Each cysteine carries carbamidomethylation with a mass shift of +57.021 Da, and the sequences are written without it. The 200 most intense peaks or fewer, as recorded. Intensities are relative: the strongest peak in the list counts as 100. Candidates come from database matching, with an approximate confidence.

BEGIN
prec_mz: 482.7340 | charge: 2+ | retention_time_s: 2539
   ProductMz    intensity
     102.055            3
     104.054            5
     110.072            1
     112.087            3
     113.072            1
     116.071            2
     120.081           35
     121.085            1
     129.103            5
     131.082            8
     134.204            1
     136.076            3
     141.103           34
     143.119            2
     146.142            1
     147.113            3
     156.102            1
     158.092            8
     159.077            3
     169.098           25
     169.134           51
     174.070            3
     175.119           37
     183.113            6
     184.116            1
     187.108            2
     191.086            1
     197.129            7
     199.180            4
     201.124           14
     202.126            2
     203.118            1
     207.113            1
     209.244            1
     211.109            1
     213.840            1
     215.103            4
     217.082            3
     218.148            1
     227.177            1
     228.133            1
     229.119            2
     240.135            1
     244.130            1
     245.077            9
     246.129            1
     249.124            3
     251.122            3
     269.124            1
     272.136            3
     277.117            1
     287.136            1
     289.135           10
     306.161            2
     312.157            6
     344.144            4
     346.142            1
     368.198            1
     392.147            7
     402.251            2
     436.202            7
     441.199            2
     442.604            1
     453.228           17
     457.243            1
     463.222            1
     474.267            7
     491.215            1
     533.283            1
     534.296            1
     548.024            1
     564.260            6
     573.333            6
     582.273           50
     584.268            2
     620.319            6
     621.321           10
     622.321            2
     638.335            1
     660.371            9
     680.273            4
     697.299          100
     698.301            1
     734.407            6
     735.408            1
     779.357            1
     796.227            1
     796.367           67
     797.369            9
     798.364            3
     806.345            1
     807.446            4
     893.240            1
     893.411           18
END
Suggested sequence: APVDEFMR
Confidence in the match: near certain, 99%
Competing matches: nothing close
PTMs: none; Theoretical neutral mass: 963.4484 Da; Precursor mass error: +5.2 ppm; Bonds covered: 6 of 7; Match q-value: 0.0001; Source protein: Methyl-accepting chemotaxis protein (HMPREF9195_00325, A0AA87NN47); Neutral mass: 963.453 Da; Order taken from the database: A1-P2
What each peak is: 102.055 Imm-E | 104.054 Imm-M | 112.087 Imm-R-NH3 | 120.081 Imm-F | 121.085 Imm-F iso1 | 141.103 a2 | 158.092 y1-NH3 | 169.098 b2 | 169.134 int(PV-CO) | 175.119 y1 | 187.108 int(VD-CO) | 197.129 int(PV) | 215.103 int(VD) | 217.082 int(DE-CO) | 245.077 int(DE) | 249.124 int(EF-CO) | 277.117 int(EF) | 289.135 y2-NH3 | 306.161 y2 | 312.157 int(PVD) | 344.144 int(VDE) | 392.147 int(DEF) | 436.202 y3-NH3 | 441.199 int(PVDE) | 453.228 y3 | 491.215 int(VDEF) | 564.260 y4-H2O | 582.273 y4 | 680.273 y5-NH3 | 697.299 y5 | 698.301 y5 iso1 | 796.367 y6 | 797.369 y6 iso1

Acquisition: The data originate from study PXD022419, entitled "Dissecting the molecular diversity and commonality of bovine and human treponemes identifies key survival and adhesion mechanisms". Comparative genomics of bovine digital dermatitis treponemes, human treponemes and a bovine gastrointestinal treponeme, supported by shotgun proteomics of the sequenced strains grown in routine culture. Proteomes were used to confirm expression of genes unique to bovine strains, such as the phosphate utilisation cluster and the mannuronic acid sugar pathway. Proteins were cut into peptides with trypsin. Run on Q Exactive.